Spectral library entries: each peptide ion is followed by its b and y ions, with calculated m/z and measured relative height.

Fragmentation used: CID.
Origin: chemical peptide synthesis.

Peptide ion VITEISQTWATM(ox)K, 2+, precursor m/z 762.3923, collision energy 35
294.15 ... 3 <y2>
314.21 ... 3 <b3>
395.20 ... 19 <y3>
443.25 ... 12 <b4>
466.23 ... 22 <y4>
556.33 ... 17 <b5>
643.37 ... 5 <b6>
652.31 ... 21 <y5>
656.32 ... 26 <y11++>
753.36 ... 100 <y6>
771.42 ... 2 <b7>
872.47 ... 12 <b8>
881.42 ... 13 <y7>
968.45 ... 51 <y8>
1058.55 ... 12 <b9>
1081.53 ... 12 <y9>
1129.59 ... 18 <b10>
1210.58 ... 5 <y10>
1230.64 ... 4 <b11>
1311.62 ... 9 <y11>
1377.67 ... 4 <b12>

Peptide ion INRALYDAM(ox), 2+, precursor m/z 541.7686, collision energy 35
166.05 ... 19 <y1>
228.13 ... 2 <b2>
237.09 ... 22 <y2>
352.12 ... 28 <y3>
384.24 ... 10 <b3>
423.73 ... 2 <b7++>
428.21 ... 3 <y7++>
455.27 ... 17 <b4>
459.25 ... 5 <b8++>
485.23 ... 4 <y8++>
515.18 ... 67 <y4>
568.36 ... 100 <b5>
628.26 ... 10 <y5>
699.30 ... 10 <y6>
731.42 ... 87 <b6>
846.45 ... 53 <b7>
855.40 ... 8 <y7>
917.48 ... 76 <b8>
969.45 ... 4 <y8>

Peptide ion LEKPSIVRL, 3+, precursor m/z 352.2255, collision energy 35
194.14 ... 3 <y3++>
243.13 ... 11 <b2>
250.68 ... 3 <y4++>
278.16 ... 1 <b5++>
288.20 ... 7 <y2>
334.70 ... 7 <b6++>
342.72 ... 6 <y6++>
371.23 ... 1 <b3>
387.27 ... 51 <y3>
406.77 ... 58 <y7++>
462.29 ... 100 <b8++>
471.29 ... 88 <y8++>
500.36 ... 6 <y4>
555.31 ... 3 <b5>
587.39 ... 3 <y5>
668.40 ... 2 <b6>
684.44 ... 29 <y6>

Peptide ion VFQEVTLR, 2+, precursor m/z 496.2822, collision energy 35
175.12 ... 6 <y1>
247.14 ... 32 <b2>
288.20 ... 12 <y2>
373.21 ... 46 <y6++>
375.20 ... 19 <b3>
389.25 ... 61 <y3>
446.75 ... 27 <y7++>
488.32 ... 26 <y4>
504.25 ... 5 <b4>
603.31 ... 14 <b5>
617.36 ... 57 <y5>
704.36 ... 5 <b6>
745.42 ... 100 <y6>
817.45 ... 1 <b7>
892.49 ... 4 <y7>

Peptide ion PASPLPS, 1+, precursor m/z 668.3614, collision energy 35
203.10 ... 23 <y2>
256.13 ... 14 <b3>
316.19 ... 3 <y3>
353.18 ... 4 <b4>
413.24 ... 46 <y4>
466.27 ... 100 <b5>
500.27 ... 20 <y5>
563.32 ... 12 <b6>

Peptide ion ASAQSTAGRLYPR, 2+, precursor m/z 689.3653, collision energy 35
230.11 ... 3 <b3>
272.17 ... 28 <y2>
358.17 ... 4 <b4>
381.22 ... 6 <y6++>
415.71 ... 5 <b9++>
416.74 ... 12 <y7++>
435.24 ... 28 <y3>
445.20 ... 10 <b5>
467.27 ... 8 <y8++>
472.25 ... 5 <b10++>
510.78 ... 14 <y9++>
546.25 ... 6 <b6>
548.32 ... 34 <y4>
574.81 ... 10 <y10++>
602.31 ... 6 <b12++>
610.33 ... 90 <y11++>
653.85 ... 10 <y12++>
674.31 ... 33 <b8>
704.42 ... 1 <y5>
761.44 ... 7 <y6>
830.41 ... 32 <b9>
832.48 ... 5 <y7>
933.53 ... 4 <y8>
943.50 ... 28 <b10>
1020.56 ... 9 <y9>
1106.56 ... 100 <b11>
1203.61 ... 28 <b12>

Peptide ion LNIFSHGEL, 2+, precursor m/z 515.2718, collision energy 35
228.13 ... 67 <b2>
261.14 ... 1 <y2>
318.17 ... 1 <y3>
341.22 ... 24 <b3>
385.20 ... 4 <b7++>
401.71 ... 18 <y7++>
449.72 ... 100 <b8++>
455.22 ... 6 <y4>
458.73 ... 8 <y8++>
488.29 ... 9 <b4>
542.26 ... 27 <y5>
575.32 ... 1 <b5>
689.33 ... 71 <y6>
712.38 ... 6 <b6>
769.40 ... 3 <b7>
802.41 ... 79 <y7>
898.44 ... 40 <b8>
916.45 ... 9 <y8>

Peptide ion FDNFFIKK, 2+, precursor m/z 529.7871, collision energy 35
263.10 ... 20 <b2>
275.21 ... 14 <y2>
341.72 ... 3 <y5++>
377.15 ... 12 <b3>
388.29 ... 11 <y3>
398.74 ... 100 <y6++>
456.73 ... 27 <b7++>
524.21 ... 2 <b4>
535.36 ... 17 <y4>
671.28 ... 7 <b5>
682.43 ... 19 <y5>
784.37 ... 9 <b6>
796.47 ... 47 <y6>
911.50 ... 17 <y7>
912.46 ... 11 <b7>

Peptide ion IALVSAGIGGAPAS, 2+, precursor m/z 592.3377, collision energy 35
185.13 ... 2 <b2>
274.14 ... 27 <y3>
298.21 ... 6 <b3>
345.18 ... 2 <y4>
397.28 ... 16 <b4>
402.20 ... 2 <y5>
459.22 ... 90 <y6>
484.31 ... 4 <b5>
555.35 ... 12 <b6>
572.30 ... 4 <y7>
612.37 ... 4 <b7>
629.33 ... 11 <y8>
700.36 ... 6 <y9>
725.46 ... 100 <b8>
782.48 ... 5 <b9>
787.39 ... 33 <y10>
839.50 ... 3 <b10>
886.46 ... 7 <y11>
910.54 ... 38 <b11>
999.55 ... 1 <y12>
1078.63 ... 4 <b13>

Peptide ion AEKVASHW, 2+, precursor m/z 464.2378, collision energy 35
201.09 ... 12 <b2>
205.10 ... 22 <y1>
329.18 ... 11 <b3>
342.16 ... 19 <y2>
362.19 ... 29 <b7++>
364.20 ... 100 <y6++>
428.25 ... 50 <b4>
429.19 ... 38 <y3>
499.29 ... 15 <b5>
500.23 ... 70 <y4>
586.32 ... 6 <b6>
599.29 ... 90 <y5>
723.38 ... 49 <b7>
727.39 ... 37 <y6>